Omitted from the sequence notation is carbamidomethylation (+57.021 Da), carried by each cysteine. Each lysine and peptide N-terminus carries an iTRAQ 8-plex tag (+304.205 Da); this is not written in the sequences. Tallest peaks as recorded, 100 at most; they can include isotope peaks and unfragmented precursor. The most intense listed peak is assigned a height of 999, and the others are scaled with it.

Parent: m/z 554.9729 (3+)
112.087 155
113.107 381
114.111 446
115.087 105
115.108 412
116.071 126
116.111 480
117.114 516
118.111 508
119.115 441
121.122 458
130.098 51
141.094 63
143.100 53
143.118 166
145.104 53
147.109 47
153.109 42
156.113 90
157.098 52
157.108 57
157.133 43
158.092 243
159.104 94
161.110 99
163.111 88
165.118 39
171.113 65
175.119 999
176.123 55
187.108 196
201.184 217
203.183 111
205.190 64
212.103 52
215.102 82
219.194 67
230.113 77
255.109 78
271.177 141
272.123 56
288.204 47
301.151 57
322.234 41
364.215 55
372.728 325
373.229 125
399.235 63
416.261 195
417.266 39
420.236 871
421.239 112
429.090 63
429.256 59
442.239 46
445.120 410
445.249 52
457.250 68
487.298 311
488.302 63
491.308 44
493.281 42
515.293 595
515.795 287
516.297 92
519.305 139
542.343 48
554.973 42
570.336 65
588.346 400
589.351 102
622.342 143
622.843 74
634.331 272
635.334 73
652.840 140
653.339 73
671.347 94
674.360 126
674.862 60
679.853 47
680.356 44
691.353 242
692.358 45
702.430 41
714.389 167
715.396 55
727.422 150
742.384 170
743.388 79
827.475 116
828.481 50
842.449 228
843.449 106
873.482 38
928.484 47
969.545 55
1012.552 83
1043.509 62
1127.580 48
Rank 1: DVDGLDRTAGAIR - 99%
Modifications: only the fixed ones
Monoisotopic mass: 1661.9004 Da
Precursor mass error: -2.1 ppm
Matched intensity: 77%
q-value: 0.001
Neutral mass: 1661.897 Da
Order not shown by the fragments: L5-D6
Ions assigned:
imm(R-NH3)	112.087
reporter	113.107
reporter	114.111
reporter	115.108
reporter	116.111
reporter	117.114
reporter	118.111
reporter	119.115
reporter	121.122
GL-CO internal	143.118
y(1)-H2O	157.108
y(1)-NH3	158.092
GL internal	171.113
y(1)	175.119
y(1) 13C	176.123
VD-CO internal	187.108
TAG-H2O internal	212.103
VD internal	215.102
TAG internal	230.113
y(2)-NH3	271.177
VDG internal	272.123
y(2)	288.204
TAGA internal	301.151
y(7)-NH3++	364.215
y(7)++	372.728
y(7)++ 13C	373.229
y(4)-NH3	399.235
y(4)	416.261
y(4) 13C	417.266
b(1)	420.236
b(1) 13C	421.239
GLDR internal	442.239
y(5)	487.298
y(5) 13C	488.302
a(2)	491.308
y(10)++	515.293
y(10)++ 13C	515.795
y(10)++ 13C2	516.297
b(2)	519.305
p+++	554.973
y(6)-H2O	570.336
y(6)	588.346
y(6) 13C	589.351
y(12)++	622.342
y(12)++ 13C	622.843
b(3)	634.331
b(3) 13C	635.334
b(10)++	652.840
b(10)++ 13C	653.339
b(11)-NH3++	679.853
b(11)-NH3++ 13C	680.356
b(4)	691.353
b(4) 13C	692.358
y(7)-NH3	727.422
y(8)-NH3	842.449
y(8)-NH3 13C	843.449
y(10)-NH3	1012.552
y(11)-NH3	1127.580

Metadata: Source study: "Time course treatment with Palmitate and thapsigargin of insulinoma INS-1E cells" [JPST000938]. The material is from Rattus rattus. Experimental condition: material: INS-1E insulinoma cells; strain: INS-1E. Proteins were proteolysed with trypsin. Peptides were fragmented with HCD and the spectra were recorded on LTQ Orbitrap Velos.